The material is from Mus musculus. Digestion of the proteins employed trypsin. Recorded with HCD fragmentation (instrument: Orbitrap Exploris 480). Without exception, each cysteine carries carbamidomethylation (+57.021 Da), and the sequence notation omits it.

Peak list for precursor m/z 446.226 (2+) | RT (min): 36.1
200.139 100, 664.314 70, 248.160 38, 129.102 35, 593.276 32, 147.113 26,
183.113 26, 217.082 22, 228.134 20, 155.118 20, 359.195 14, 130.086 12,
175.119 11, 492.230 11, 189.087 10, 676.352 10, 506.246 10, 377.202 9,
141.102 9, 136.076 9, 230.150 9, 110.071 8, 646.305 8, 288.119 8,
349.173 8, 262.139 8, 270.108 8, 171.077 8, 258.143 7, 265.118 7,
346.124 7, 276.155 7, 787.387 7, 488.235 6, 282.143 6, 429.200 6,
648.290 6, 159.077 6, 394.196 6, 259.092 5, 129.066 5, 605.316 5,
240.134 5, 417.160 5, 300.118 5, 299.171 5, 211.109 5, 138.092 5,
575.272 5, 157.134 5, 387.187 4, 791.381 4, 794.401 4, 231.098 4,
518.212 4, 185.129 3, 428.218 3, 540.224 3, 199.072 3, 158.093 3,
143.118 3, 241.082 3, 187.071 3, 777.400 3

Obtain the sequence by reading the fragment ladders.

Given a precursor m/z of 446.226 and a charge of 2+, the neutral mass equals 890.437 Da.

y ladder, read from the C-terminal end, beginning with water plus a proton (19.018):
y1 147.113: +128.095 = K
y2 248.160: +101.047 = T
y3 377.202: +129.042 = E
y4 506.246: +129.044 = E
y5 593.276: +87.030 = S
y6 664.314: +71.038 = A
y7 777.400: +113.086 = L/I
Spacing between the final y ion and MH+: 114.04 = N

Stepping through the b ions from the N-terminus, beginning from a proton (1.007):
b2 228.134: +227.127 = a gap, perhaps A + R, or L/I + N, or Q + V
b3 299.171: +71.037 = A

NLASEETK, calculated mass 890.435 Da, is the peptide that was matched. Caveat: nothing in these steps tells L from I.

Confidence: confident, 99%
Ions assigned: {"y1-H2O": 129.102, "y1-NH3": 130.086, "y1": 147.113, "internal LA-CO": 157.134, "internal AS": 159.077, "internal LA": 185.129, "internal SE-CO": 189.087, "internal SE-H2O": 199.072, "a2": 200.139, "b2-NH3": 211.109, "internal SE": 217.082, "b2": 228.134, "y2-H2O": 230.150, "internal ET": 231.098, "internal EE-H2O": 241.082, "y2": 248.160, "internal EE": 259.092, "internal ASE-H2O": 270.108, "b3-NH3": 282.143, "internal ASE": 288.119, "b3": 299.171, "internal SEE": 346.124, "y3-H2O": 359.195, "y3": 377.202, "internal ASEE": 417.160, "y4-H2O": 488.235, "y4": 506.246, "y5-H2O": 575.272, "y5": 593.276, "y6-H2O": 646.305, "y6": 664.314, "y7": 777.400}